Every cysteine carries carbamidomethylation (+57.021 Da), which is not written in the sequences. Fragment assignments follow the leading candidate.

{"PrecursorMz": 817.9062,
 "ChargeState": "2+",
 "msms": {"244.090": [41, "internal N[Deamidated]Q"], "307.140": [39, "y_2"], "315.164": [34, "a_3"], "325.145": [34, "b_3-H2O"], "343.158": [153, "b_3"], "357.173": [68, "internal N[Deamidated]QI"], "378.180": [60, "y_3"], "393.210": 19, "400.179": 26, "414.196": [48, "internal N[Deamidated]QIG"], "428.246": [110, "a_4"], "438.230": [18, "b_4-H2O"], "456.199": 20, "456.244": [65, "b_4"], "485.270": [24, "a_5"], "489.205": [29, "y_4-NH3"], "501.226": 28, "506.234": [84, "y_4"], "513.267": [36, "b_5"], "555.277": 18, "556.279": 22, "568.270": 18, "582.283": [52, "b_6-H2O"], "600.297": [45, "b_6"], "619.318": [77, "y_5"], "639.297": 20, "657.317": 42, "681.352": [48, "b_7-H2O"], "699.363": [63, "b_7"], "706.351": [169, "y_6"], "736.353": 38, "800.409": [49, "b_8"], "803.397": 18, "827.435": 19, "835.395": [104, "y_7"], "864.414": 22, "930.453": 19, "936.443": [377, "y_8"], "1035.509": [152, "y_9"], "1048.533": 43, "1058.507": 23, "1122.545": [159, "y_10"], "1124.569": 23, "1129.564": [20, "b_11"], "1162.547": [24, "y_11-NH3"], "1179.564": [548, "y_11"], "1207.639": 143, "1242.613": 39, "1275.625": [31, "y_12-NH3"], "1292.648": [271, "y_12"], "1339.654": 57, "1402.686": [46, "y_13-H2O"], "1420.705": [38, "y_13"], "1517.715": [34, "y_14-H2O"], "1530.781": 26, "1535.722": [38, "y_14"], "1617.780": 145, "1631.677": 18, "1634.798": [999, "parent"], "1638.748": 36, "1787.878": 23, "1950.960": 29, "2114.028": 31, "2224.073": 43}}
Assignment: VN[Deamidated]QIGSVTESLQACK (toss-up); alternatively VN[Deamidated]QIGSVTESIQACK (toss-up)
Mass alone cannot separate the I and L versions.
Neutral mass: 1633.798 Da

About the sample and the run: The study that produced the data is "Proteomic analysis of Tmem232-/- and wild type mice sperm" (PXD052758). Sample origin: Mus musculus. The study asks how loss of the transmembrane protein TMEM232 causes immotile, malformed sperm and male infertility in mice. Sperm from caudal epididymides of three Tmem232 knockout and three wild-type adult mice were compared by TMT-labelled quantitative proteomics. Recorded for this sample: material: sperm from caudal epididymis; time: 8 weeks old; multiplexed genotypes: Tmem232 knockout and wild type. The protease used was trypsin. Recorded on timsTOF Pro. Peaks come from MaxQuant's processed lists, in which most multiply charged fragments are given as 1+.